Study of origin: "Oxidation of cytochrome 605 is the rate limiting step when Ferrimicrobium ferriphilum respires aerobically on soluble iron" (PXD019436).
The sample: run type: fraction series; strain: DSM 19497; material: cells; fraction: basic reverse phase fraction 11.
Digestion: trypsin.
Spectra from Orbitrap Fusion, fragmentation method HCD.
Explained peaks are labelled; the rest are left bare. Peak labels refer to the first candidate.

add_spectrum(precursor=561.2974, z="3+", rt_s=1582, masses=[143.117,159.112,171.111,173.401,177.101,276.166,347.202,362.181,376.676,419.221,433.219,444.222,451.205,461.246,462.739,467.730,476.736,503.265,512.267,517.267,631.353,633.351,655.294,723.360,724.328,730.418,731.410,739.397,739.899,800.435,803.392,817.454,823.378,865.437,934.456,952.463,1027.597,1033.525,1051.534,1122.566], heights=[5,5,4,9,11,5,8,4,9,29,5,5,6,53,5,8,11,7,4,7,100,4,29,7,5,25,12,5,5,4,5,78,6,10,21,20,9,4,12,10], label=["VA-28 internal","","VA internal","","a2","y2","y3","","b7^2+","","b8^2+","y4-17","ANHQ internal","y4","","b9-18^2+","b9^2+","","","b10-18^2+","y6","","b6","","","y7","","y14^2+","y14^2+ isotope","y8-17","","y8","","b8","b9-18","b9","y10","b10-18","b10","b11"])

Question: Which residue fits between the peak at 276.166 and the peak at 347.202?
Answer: The observed gap, 71.036, agrees with the residue mass of alanine (A), 71.037.

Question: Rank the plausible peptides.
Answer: GFANHQPLSVAVNATR
Conf.: 99%